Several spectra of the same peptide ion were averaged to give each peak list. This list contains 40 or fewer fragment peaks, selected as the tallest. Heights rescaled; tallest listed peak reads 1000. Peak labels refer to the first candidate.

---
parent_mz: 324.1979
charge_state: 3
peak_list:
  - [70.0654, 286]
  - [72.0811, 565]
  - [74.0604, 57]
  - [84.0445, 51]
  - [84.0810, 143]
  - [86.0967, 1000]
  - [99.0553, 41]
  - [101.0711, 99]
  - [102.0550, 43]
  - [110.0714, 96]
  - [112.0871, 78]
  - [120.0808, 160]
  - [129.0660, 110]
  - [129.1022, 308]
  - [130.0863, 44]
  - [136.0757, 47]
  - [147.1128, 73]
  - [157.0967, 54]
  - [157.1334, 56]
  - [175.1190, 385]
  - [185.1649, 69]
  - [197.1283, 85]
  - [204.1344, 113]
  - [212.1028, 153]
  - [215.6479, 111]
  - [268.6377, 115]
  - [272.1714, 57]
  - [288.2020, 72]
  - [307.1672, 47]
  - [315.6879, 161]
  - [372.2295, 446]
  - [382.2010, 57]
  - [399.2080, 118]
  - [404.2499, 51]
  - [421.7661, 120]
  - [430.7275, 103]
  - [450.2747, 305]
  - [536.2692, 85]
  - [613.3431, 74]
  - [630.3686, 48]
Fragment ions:
72.0811  Imm-V
84.0445  Imm-E-H2O
86.0967  Imm-L/I
101.0711  a2
102.0550  Imm-E
112.0871  Imm-R-NH3
129.0660  b2
129.1022  internal-GV-CO
157.0967  internal-GV
175.1190  y1
215.6479  y3++
315.6879  y5++
372.2295  y6++
421.7661  y7++
450.2747  y8++
613.3431  y5-NH3
630.3686  y5
ID: AGVLAEVRR
Est. probability: 99%
Molecular formula: C41H75N15O12
Calculated monoisotopic mass: 969.5720 Da

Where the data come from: The sample under study is from Escherichia coli. Peptides were fragmented with HCD.